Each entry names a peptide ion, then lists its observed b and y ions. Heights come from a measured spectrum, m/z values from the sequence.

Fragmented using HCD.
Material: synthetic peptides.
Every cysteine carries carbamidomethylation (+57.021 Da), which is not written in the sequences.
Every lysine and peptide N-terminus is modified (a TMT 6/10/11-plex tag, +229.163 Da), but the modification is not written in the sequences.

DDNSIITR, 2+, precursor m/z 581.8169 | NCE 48
    (175.119 10000) = y1
    (276.167 1801) = y2
    (345.197 2800) = b1
    (389.251 1300) = y3
    (460.224 6299) = b2
    (502.335 500) = y4
    (574.267 5601) = b3
    (589.367 600) = y5
    (661.299 9399) = b4
    (703.410 2500) = y6
    (774.383 1700) = b5
    (818.437 1500) = y7
    (887.467 200) = b6

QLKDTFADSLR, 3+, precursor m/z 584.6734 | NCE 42
    (120.081 1200) = Imm-F
    (175.119 7598) = y1
    (288.203 600) = y2
    (358.229 3401) = b1
    (375.235 10000) = y3
    (414.789 900) = b3++
    (471.313 1600) = b2
    (472.302 5498) = b4++
    (490.262 600) = y4
    (522.826 2100) = b5++
    (561.299 700) = y5
    (596.361 1801) = b6++
    (631.879 1100) = b7++
    (641.354 500) = y9++
    (689.393 5200) = b8++
    (697.896 700) = y10++
    (708.367 600) = y6
    (732.909 800) = b9++
    (789.451 900) = b10++
    (809.415 3101) = y7
    (924.442 800) = y8

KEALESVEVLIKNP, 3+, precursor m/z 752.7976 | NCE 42
    (116.071 600) = y1
    (294.218 400) = b1++
    (358.739 2100) = b2++
    (394.258 2600) = b3++
    (450.800 1600) = b4++
    (515.321 6299) = b5++
    (558.837 7100) = b6++
    (587.371 2600) = y3
    (608.371 3101) = b7++
    (672.892 10000) = b8++
    (700.456 1600) = y4
    (716.471 1000) = b2
    (722.427 2300) = b9++
    (778.969 700) = b10++
    (787.508 800) = b3
    (813.540 1100) = y5
    (900.592 500) = b4
    (912.608 600) = y6
    (1029.635 800) = b5
    (1116.667 700) = b6
    (1215.735 700) = b7
    (1344.777 900) = b8
    (1443.846 400) = b9

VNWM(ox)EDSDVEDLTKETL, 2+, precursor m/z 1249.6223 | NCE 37
    (329.239 8501) = b1
    (443.282 10000) = b2
    (629.361 4199) = b3
    (719.450 4600) = y4
    (776.396 400) = b4
    (820.498 5098) = y5
    (905.439 500) = b5
    (933.582 6299) = y6
    (1020.466 1600) = b6
    (1048.609 2600) = y7
    (1133.551 600) = b15++
    (1177.651 2000) = y8
    (1222.525 1200) = b8
    (1276.720 2600) = y9
    (1391.747 1100) = y10
    (1478.779 2700) = y11
    (1593.806 700) = y12
    (1722.848 800) = y13

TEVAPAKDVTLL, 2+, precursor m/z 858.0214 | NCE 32
    (331.218 1100) = b1
    (460.260 2900) = b2
    (559.329 3301) = b3
    (560.329 400) = y5
    (578.361 1200) = b7++
    (578.861 600) = y9++
    (630.366 4299) = b4
    (635.874 10000) = b8++
    (685.408 4500) = b9++
    (727.419 400) = b5
    (735.932 7402) = b10++
    (792.474 7700) = b11++
    (917.587 300) = y6
    (1085.677 3601) = y8
    (1155.714 200) = b7
    (1156.714 1700) = y9
    (1255.782 900) = y10
    (1384.825 500) = y11